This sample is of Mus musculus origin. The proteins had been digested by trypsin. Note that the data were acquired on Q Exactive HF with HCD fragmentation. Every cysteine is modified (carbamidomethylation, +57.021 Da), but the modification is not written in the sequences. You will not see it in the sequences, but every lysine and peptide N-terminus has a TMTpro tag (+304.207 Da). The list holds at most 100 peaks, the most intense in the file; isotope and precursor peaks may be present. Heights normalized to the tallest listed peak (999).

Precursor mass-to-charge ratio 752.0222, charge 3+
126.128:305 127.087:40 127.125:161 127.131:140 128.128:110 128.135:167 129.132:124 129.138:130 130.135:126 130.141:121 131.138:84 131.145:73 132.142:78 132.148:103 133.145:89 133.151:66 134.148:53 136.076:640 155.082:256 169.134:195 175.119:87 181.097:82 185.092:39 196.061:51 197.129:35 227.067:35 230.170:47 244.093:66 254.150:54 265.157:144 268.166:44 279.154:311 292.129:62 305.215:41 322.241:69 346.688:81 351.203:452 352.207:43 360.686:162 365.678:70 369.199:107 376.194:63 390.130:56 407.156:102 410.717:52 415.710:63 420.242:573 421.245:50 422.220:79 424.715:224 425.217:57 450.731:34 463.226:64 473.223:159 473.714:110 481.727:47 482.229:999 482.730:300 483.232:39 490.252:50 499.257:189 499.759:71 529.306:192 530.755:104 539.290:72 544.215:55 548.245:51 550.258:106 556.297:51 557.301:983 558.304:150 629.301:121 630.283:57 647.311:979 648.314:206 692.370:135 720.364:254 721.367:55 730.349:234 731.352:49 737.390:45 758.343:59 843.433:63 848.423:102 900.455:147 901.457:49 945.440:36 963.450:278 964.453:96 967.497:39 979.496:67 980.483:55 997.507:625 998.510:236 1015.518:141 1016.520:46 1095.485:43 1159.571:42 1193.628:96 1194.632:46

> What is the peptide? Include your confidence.
DHYQDPVPGIT(ph)PSSSNR [99%]

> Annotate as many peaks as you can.
reporter at 126.13 | int(PG-CO) at 127.09 | reporter at 127.13 | reporter at 127.13 | reporter at 128.13 | reporter at 128.14 | reporter at 129.13 | reporter at 129.14 | reporter at 130.14 | reporter at 130.14 | reporter at 131.14 | reporter at 131.15 | reporter at 132.14 | reporter at 132.15 | reporter at 133.15 | reporter at 133.15 | reporter at 134.15 | Imm-Y at 136.08 | int(PG) at 155.08 | int(PV-CO) at 169.13 | y1 at 175.12 | int(PS) at 185.09 | int(PV) at 197.13 | int(QD) at 244.09 | int(VPG) at 254.15 | int(PGI) at 268.17 | b2++ at 279.15 | int(YQ) at 292.13 | cleaved tag at 305.22 | int(PVPG) at 351.20 | int(PVPG) 13C at 352.21 | b3++ at 360.69 | y7-H3PO4++ at 365.68 | y3 at 376.19 | int(YQD) at 407.16 | b4-H2O++ at 415.71 | b1 at 420.24 | b1 13C at 421.25 | y8-H3PO4++ at 422.22 | b4++ at 424.72 | b4++ 13C at 425.22 | y9-H3PO4++ at 450.73 | y4 at 463.23 | b5-H2O++ at 473.22 | b5-NH3++ at 473.71 | b5++ at 482.23 | b5++ 13C at 482.73 | b5++ 13C2 at 483.23 | y10-H3PO4++ at 499.26 | y10-H3PO4++ 13C at 499.76 | a2 at 529.31 | b6++ at 530.76 | b2-H2O at 539.29 | int(HYQD) at 544.22 | y10++ at 548.25 | y5 at 550.26 | b2 at 557.30 | b2 13C at 558.30 | y6-H2O at 629.30 | y6-NH3 at 630.28 | y6 at 647.31 | y6 13C at 648.31 | a3 at 692.37 | b3 at 720.36 | b3 13C at 721.37 | y7-H3PO4 at 730.35 | y7-H3PO4 13C at 731.35 | y8-H3PO4 at 843.43 | b4 at 848.42 | y9-H3PO4 at 900.46 | y9-H3PO4 13C at 901.46 | b5-H2O at 945.44 | b5 at 963.45 | b5 13C at 964.45 | y10-H3PO4 at 997.51 | y10-H3PO4 13C at 998.51 | y10 at 1095.49 | b7 at 1159.57 | y12-H3PO4 at 1193.63 | y12-H3PO4 13C at 1194.63

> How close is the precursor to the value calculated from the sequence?
Against the calculated m/z of 752.0202, the error is +2.7 ppm.

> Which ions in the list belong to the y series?
y1, y3, y4, y5, y6 and y10.

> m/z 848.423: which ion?
You are looking at b4 at m/z 848.423, which corresponds to the first 4 residues (DHYQ), charge 1+.